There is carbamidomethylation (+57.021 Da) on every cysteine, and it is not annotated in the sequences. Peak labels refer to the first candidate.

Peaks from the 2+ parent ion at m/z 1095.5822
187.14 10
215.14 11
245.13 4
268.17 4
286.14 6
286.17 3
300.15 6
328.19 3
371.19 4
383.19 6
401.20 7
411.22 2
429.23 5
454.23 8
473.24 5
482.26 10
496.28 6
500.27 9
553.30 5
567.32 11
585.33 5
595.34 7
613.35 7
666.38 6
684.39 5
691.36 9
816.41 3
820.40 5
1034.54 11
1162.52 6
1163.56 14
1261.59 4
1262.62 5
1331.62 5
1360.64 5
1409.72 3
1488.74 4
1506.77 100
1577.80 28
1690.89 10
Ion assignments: 691.36 -> y7+, 820.40 -> y8+ +E, 1034.54 -> y10+ +TL, 1163.56 -> y11+ +E, 1409.72 -> y13+ +FV, 1506.77 -> y14+ +P, 1577.80 -> y15+ +A, 1690.89 -> y16+ +L, 215.14 -> b2+ +TL, 429.23 -> b4+ +VD, 500.27 -> b5+ +A, 613.35 -> b6+ +L, 684.39 -> b7+ +A, 1488.74 -> y14-H2O+, 411.22 -> b4-H2O+, 482.26 -> b5-H2O+, 595.34 -> b6-H2O+, 666.38 -> b7-H2O+, 187.14 -> a2+, 245.13 -> internal PF, 286.14 -> internal VDA, 300.15 -> internal DAL, 328.19 -> internal LVD, 371.19 -> internal DALA, 473.24 -> internal PFVE
Matches:
1) TLVDALAPFVETLESSGDVVK 99%
Chemical formula: C98H160N22O34 | Share of listed intensity explained: 77% | Cleavages seen: 10 of 20 | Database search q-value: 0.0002 | Stretches of unproven order: T1-L2, V3-D4, F9-V10, T12-L13, S15-K21

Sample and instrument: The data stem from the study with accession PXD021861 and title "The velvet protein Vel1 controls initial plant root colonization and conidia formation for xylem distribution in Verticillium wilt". Species: Verticillium dahliae JR2. Sample details: strain: JR2; material: mycelium; medium: potato dextrose medium; time: 72 h growth; extract: GFP-Trap affinity pull-down. The digesting enzyme was trypsin. For these measurements the instrument was Q Exactive HF. Where isotope peaks gave a fragment's charge, it was converted to its singly charged m/z.